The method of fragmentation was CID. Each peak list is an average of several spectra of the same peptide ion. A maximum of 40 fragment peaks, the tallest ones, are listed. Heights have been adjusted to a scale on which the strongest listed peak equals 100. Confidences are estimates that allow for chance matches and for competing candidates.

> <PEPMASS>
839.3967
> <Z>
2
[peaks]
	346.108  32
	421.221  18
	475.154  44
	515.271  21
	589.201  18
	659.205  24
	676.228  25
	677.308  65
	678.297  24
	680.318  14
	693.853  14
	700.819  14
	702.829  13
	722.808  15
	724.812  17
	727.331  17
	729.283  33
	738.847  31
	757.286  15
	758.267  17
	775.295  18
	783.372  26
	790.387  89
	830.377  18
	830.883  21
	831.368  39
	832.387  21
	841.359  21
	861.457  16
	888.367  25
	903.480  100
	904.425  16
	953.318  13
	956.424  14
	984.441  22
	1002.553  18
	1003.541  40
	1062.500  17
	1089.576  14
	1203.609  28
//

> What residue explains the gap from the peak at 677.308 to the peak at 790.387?
A residue mass of 113.084, that of leucine or isoleucine (L/I), matches the observed gap of 113.079.

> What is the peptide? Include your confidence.
NC[Carbamidomethyl]AENSVLLQESSAR
Confidence: 0.99

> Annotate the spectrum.
ion	m/z
b3	346.11
b4	475.15
b5	589.20
b6-NH3	659.21
b6	676.23
y6	677.31
y13-NH3(2+)	693.85
b7-H2O	757.29
b7-NH3	758.27
b7	775.30
y7	790.39
p-H2O(2+)	830.38
p-NH3(2+)	830.88
b8	888.37
y8	903.48
b9-NH3	984.44
y9	1002.55
y10	1089.58
y11	1203.61